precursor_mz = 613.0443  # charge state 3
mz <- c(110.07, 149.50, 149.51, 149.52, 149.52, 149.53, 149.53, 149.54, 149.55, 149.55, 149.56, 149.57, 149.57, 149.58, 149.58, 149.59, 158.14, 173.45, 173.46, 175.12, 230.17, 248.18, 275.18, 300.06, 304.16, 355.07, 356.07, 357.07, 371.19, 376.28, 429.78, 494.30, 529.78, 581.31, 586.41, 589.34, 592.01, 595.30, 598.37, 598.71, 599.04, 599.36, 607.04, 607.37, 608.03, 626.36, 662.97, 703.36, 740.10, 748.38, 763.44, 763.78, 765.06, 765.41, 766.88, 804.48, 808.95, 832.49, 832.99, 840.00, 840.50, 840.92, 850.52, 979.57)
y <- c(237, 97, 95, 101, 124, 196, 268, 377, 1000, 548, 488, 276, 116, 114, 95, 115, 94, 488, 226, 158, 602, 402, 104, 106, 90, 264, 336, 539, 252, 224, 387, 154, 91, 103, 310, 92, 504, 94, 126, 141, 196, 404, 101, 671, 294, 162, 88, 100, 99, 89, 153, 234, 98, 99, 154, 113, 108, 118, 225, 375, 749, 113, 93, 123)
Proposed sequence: (tmt)-RK(tmt)DETYPIK(tmt) [highly likely]
Chemical formula: C75[13C]12H144N17[15N]3O22 | Monoisotopic mass: 1836.1078 Da | Explained intensity: 19% | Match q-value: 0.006 | Measured neutral mass: 1836.111 Da
Peak annotations: intact tag = 230.17, y1 = 376.28, b3^2 = 429.78, b4^2 = 494.30, y3 = 586.41, prec-H2O^3 = 607.04, prec-NH3^3 = 607.37, b6^2 = 626.36, y5 = 850.52, y6 = 979.57

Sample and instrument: The specimen is from Homo sapiens. Recorded for this sample: material: sperm from semen; clinical group: normal. Digestion of the proteins employed trypsin. MS/MS on Orbitrap Fusion, fragmentation by HCD.